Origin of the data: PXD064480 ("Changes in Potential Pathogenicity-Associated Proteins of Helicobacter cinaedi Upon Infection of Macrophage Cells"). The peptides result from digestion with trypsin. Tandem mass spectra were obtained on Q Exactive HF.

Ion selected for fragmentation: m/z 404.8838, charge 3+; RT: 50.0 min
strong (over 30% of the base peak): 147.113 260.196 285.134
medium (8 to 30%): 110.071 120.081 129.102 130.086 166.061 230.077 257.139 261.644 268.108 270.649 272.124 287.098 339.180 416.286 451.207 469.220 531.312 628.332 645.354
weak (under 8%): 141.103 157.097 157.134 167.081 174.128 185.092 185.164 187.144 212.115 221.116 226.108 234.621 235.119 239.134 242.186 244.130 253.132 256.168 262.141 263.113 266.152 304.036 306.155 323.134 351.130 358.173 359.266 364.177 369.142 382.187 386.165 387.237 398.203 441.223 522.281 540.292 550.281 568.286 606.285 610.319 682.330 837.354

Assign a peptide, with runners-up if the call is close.
FHPSVNDGVIK (near certain)

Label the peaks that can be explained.
285.13 is b2; 260.20 is y2; 147.11 is y1; 129.10 is y1-H2O; 130.09 is y1-NH3; 469.22 is b4; 416.29 is y4; 531.31 is y5; 257.14 is a2; 110.07 is immonium H; 120.08 is immonium F; 451.21 is b4-H2O; 645.35 is y6; 628.33 is y6-NH3; 272.12 is int(DGV); 287.10 is int(NDG); 230.08 is int(ND); 550.28 is b5-H2O; 235.12 is int(HP); 386.17 is int(VNDG); 242.19 is y2-H2O; 837.35 is b8-NH3; 185.09 is int(PS); 359.27 is y3; 157.10 is int(GV); 568.29 is b5; 398.20 is int(PSVN); 364.18 is b3-H2O; 540.29 is a5; 382.19 is b3; 441.22 is a4; 167.08 is int(PS-H2O); 226.11 is b4-H2O(2+); 682.33 is b6

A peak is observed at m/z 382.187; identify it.
Peak at m/z 382.187, assigned b3: the first 3 residues (FHP), charge 1+.

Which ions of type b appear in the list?
b2, b3, b4, b5 and b6.